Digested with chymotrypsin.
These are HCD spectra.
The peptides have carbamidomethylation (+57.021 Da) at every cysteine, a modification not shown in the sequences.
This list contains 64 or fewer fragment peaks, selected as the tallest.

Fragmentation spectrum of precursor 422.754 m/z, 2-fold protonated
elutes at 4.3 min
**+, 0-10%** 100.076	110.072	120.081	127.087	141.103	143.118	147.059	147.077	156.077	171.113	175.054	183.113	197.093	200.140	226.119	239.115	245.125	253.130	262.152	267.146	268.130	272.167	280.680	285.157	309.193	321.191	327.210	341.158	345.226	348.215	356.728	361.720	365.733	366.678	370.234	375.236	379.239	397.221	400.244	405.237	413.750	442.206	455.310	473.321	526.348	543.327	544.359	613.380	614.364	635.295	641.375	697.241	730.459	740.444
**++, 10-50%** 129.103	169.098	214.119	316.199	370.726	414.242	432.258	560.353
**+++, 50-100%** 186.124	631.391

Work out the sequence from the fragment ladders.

The neutral mass is 843.493 Da for the 2+ precursor at m/z 422.754.

Stepping through the y ions from the C-terminus, beginning from water plus a proton (19.018):
y2 262.152: +243.134 = a gap consistent with D + K, or R + S
y3 375.236: +113.084 = L/I
y4 432.258: +57.022 = G
y5 560.353: +128.095 = K
y6 631.391: +71.038 = A
y7 730.459: +99.068 = V
Last y ion to whole peptide (MH+): 114.04 = N

Start at 1.007 (a proton) and follow the b series from the N-terminus:
b2 214.119: +213.112 = a gap consistent with G + R, or N + V
b3 285.157: +71.038 = A

Putting the steps together: NVAKGL<gap 243.134>. This is not a full sequence. I and L are not distinguished.

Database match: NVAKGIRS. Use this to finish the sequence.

The gap of 243.134 is RS, calculated 243.133.
Its calculated mass is 843.493 Da, and the precursor gives 843.493.

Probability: 0.99
Fragment assignments: int VA-CO (143.118), int VA (171.113), a2 (186.124), b2-NH3 (197.093), int AK (200.140), b2 (214.119), y2-NH3 (245.125), y2 (262.152), b3-H2O (267.146), b3-NH3 (268.130), y5-NH3^2 (272.167), y5^2 (280.680), b3 (285.157), y6^2 (316.199), y7-H2O^2 (356.728), b7-NH3^2 (361.720), y7^2 (365.733), b7^2 (370.234), y3 (375.236), parent-H2O^2 (413.750), parent-NH3^2 (414.242), y4 (432.258), int KGIR (455.310), y5-NH3 (543.327), y5 (560.353), y6-H2O (613.380), y6-NH3 (614.364), y6 (631.391), y7 (730.459)